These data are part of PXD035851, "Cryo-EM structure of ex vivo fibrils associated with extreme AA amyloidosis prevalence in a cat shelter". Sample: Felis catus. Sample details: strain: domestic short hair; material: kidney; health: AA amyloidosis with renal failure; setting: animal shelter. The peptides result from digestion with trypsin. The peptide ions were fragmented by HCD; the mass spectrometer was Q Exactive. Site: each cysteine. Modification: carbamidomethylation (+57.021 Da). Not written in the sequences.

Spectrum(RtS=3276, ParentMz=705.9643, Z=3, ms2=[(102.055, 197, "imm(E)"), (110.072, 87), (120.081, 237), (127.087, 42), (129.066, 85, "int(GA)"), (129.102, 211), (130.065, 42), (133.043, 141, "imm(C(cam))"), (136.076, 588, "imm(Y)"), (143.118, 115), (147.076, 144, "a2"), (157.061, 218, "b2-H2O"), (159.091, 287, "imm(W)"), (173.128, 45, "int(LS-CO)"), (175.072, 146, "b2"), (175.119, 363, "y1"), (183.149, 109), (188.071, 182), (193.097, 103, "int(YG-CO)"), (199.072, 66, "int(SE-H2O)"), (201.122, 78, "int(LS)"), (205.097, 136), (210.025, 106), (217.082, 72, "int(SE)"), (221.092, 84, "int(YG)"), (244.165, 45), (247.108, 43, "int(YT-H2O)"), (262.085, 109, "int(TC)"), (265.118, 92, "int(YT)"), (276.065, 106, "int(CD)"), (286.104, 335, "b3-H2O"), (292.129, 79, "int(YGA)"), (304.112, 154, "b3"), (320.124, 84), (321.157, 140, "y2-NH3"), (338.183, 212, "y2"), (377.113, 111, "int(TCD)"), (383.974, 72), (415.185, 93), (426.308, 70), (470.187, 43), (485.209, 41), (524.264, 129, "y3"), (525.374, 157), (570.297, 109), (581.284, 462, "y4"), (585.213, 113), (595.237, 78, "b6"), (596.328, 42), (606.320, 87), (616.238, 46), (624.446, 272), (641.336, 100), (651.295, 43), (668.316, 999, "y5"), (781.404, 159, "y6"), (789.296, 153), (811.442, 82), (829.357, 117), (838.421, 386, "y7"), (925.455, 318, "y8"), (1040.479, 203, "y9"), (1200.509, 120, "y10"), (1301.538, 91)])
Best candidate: SSEYGAGYTCDSGLSGWYR
Posterior probability: 99%
Close rivals: none close
Elemental formula: C91H126N24O33S
Monoisotopic mass: 2114.8640 Da
Error: +3.3 ppm
Intensity explained: 69%